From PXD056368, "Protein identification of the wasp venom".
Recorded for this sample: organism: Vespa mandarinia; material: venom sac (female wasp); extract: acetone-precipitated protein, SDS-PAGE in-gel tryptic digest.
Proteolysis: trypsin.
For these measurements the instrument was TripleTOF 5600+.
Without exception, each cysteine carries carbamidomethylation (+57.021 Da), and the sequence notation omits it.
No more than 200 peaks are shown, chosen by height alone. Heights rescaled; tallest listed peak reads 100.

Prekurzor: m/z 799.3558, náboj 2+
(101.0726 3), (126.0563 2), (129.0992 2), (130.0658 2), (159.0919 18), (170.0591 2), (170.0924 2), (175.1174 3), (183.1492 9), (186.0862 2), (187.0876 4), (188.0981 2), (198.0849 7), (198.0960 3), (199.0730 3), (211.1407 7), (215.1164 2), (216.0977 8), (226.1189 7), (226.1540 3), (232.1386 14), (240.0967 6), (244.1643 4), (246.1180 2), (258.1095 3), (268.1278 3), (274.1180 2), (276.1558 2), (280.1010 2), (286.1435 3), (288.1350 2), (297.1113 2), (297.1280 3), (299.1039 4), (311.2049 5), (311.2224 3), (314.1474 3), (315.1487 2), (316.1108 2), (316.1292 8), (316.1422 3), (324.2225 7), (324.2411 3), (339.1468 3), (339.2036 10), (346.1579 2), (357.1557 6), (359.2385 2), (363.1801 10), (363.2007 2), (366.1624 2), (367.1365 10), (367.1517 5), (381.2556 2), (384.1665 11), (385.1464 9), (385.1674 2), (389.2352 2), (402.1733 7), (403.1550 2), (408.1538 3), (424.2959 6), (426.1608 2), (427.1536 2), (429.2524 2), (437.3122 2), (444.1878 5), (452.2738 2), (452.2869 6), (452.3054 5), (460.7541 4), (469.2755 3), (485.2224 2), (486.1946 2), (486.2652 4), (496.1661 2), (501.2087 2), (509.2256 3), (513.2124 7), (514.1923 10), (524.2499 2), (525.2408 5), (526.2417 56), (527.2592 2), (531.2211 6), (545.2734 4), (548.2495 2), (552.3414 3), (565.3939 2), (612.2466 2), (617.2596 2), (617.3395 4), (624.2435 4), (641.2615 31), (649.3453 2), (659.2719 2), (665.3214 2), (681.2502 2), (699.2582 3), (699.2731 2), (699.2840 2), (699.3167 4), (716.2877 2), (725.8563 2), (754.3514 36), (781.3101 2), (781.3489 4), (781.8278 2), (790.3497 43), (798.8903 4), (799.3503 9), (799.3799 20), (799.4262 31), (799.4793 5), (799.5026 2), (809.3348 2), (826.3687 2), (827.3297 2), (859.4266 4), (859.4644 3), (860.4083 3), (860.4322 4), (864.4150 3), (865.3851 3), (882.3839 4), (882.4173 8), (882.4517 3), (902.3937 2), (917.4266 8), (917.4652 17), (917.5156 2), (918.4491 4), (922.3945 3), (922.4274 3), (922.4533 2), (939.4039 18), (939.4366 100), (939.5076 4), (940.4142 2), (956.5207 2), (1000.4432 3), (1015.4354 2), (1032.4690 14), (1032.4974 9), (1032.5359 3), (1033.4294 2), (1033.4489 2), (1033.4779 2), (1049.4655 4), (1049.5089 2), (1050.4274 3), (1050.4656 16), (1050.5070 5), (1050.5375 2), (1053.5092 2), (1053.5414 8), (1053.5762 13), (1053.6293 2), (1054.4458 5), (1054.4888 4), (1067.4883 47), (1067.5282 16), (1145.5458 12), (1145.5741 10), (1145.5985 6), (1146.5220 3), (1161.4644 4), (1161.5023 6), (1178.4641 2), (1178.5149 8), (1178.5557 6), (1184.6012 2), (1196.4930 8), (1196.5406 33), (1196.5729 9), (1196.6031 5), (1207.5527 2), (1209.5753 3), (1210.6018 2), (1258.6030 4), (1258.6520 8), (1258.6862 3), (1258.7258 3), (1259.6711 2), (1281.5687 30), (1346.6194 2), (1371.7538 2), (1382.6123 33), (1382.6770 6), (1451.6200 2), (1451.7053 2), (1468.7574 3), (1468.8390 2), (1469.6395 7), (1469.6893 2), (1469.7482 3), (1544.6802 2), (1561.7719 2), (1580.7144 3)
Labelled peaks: 175.1174 y1 +R | 232.1386 y2 +G | 363.1801 y3 +M | 526.2417 y4 +Y | 641.2615 y5 +D | 754.3514 y6 +I | 882.4173 y7 +Q | 939.4366 y8 +G | 1067.4883 y9 +Q | 1196.5406 y10 +E | 1382.6123 y11 +W | 1469.6395 y12 +S | 216.0977 b2 +QS | 402.1733 b3 +W | 531.2211 b4 +E | 659.2719 b5 +Q | 716.2877 b6 +G | 215.1164 y2-NH3 | 346.1579 y3-NH3 | 624.2435 y5-NH3 | 864.4150 y7-H2O | 865.3851 y7-NH3 | 922.3945 y8-NH3 | 1049.4655 y9-H2O | 1050.4656 y9-NH3 | 525.2408 y9-H2O(2+) | 1178.5149 y10-H2O | 1451.6200 y12-H2O | 198.0849 b2-H2O | 199.0730 b2-NH3 | 384.1665 b3-H2O | 385.1464 b3-NH3 | 513.2124 b4-H2O | 514.1923 b4-NH3 | 699.2731 b6-NH3 | 827.3297 b7-NH3 | 1054.4458 b9-H2O | 101.0726 a1 | 790.3497 parent-H2O(2+) | 799.3503 parent(2+) | 186.0862 internal QG | 240.0967 internal EQ-H2O | 258.1095 internal EQ | 274.1180 internal SW | 288.1350 internal WE-CO | 316.1292 internal WE | 444.1878 internal WEQ | 501.2087 internal WEQG | 159.0919 imm(W) | 385.1674 b3-H2O M+1
Rank 1: QSWEQGQIDYMGR
Posterior probability: 0.99
PTMs: none | Formula: C68H100N20O23S | Mass error: -1.3 ppm | Matched intensity: 49% | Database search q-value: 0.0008 | Neutral mass: 1596.697 Da